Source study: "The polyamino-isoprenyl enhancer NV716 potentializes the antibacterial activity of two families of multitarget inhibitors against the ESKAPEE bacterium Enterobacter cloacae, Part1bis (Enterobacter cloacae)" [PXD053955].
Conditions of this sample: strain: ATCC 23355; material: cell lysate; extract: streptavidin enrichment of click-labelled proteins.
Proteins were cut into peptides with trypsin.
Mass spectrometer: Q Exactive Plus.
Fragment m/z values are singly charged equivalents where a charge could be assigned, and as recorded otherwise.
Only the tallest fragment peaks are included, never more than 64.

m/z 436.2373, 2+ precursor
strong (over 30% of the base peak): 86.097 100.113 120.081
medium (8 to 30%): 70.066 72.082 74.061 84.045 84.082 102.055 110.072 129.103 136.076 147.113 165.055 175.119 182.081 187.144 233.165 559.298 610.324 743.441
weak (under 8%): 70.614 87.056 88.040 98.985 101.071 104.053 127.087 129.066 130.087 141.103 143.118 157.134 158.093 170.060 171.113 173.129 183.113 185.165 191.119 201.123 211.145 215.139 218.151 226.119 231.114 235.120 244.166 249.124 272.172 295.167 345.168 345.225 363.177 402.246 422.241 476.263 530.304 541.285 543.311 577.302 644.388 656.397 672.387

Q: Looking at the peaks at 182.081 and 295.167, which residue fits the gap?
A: The difference is 113.086, which corresponds to leucine or isoleucine (L/I), residue mass 113.084.

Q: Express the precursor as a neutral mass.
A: 870.460 Da, calculated as (m/z − 1.00728) × 2.

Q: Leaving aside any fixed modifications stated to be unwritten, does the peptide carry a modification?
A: None to report.

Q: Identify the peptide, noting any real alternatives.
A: HPQITLY
Confidence: strong

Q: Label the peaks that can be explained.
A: 70.066 -> P immonium | 74.061 -> T immonium | 84.045 -> Q-NH3 immonium | 86.097 -> L/I immonium | 101.071 -> Q immonium | 110.072 -> H immonium | 136.076 -> Y immonium | 182.081 -> y1 | 235.120 -> b2 | 295.167 -> y2 | 345.168 -> b3-H2O | 363.177 -> b3 | 476.263 -> b4 | 559.298 -> b5-H2O | 577.302 -> b5 | 672.387 -> b6-H2O

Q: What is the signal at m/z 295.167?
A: The peak at m/z 295.167 is the ion y2, which here means the last 2 residues (LY), charge 1+.